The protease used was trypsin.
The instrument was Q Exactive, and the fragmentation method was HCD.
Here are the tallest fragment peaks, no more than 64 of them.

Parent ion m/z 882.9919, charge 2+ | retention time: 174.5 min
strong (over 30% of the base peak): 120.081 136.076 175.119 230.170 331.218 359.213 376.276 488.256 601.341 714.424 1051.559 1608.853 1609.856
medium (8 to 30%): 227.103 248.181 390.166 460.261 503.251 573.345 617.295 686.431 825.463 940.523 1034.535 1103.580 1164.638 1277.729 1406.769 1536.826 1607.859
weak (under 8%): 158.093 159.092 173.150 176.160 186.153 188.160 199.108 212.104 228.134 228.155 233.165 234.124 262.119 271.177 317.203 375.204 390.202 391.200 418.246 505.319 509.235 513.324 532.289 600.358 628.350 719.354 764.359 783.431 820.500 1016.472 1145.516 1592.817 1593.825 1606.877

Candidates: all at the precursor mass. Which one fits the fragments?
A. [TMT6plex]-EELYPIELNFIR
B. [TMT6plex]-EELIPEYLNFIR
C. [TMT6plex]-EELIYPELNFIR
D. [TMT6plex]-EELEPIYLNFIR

B fits best. Matched fragment ions of the b and y series: 8 for A, 12 for B, 10 for C and 10 for D.

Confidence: 99%
Fragment ions: 120.081 (F immonium) | 136.076 (Y immonium) | 158.093 (y1-NH3) | 175.119 (y1) | 199.108 (internal-PE-CO) | 227.103 (internal-PE) | 228.134 (internal-LN) | 230.170 (whole tag) | 234.124 (internal-NF-CO) | 262.119 (internal-NF) | 271.177 (y2-NH3) | 331.218 (a1) | 359.213 (b1) | 375.204 (internal-LNF) | 390.166 (internal-PEY) | 391.200 (internal-YLN) | 418.246 (y3-NH3) | 460.261 (a2) | 488.256 (b2) | 503.251 (internal-IPEY) | 532.289 (y4-NH3) | 573.345 (a3) | 601.341 (b3) | 617.295 (internal-PEYLN) | 686.431 (a4) | 714.424 (b4) | 764.359 (internal-PEYLNF) | 825.463 (y6) | 940.523 (b6) | 1034.535 (y8-NH3) | 1051.559 (y8) | 1103.580 (b7) | 1164.638 (y9) | 1277.729 (y10) | 1406.769 (y11)